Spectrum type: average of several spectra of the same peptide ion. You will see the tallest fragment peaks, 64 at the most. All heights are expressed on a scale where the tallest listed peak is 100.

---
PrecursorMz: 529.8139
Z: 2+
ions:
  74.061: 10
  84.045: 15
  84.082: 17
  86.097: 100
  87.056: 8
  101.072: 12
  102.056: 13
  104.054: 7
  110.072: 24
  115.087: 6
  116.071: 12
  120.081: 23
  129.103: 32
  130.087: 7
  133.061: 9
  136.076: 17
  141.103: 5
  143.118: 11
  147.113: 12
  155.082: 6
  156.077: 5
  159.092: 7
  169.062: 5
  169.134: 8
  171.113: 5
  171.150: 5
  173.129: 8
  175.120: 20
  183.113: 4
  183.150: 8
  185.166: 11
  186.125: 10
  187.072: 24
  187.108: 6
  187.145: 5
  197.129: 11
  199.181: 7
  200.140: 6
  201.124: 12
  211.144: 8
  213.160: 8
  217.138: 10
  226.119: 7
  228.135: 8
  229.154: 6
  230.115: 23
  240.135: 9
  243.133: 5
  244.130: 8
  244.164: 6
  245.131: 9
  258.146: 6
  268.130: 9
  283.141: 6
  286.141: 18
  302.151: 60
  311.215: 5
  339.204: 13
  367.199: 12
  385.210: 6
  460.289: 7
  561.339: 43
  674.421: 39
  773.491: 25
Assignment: EGVVITTLAR
Confidence in the match: 0.99
Alternatives: none
Modifications: none; Intensity explained: 41%; Residues whose order the peaks leave open: E1-G2, T7-A9
Ion assignments: {"175.120": "y1", "460.289": "y4", "561.339": "y5", "674.421": "y6", "773.491": "y7", "187.072": "b2", "286.141": "b3", "385.210": "b4", "169.062": "b2-H2O", "268.130": "b3-H2O", "367.199": "b4-H2O", "102.056": "a1", "258.146": "a3", "74.061": "immonium T", "84.045": "immonium E-H2O", "86.097": "immonium L/I"}

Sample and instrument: Organism: Escherichia coli. Fragmentation method: HCD.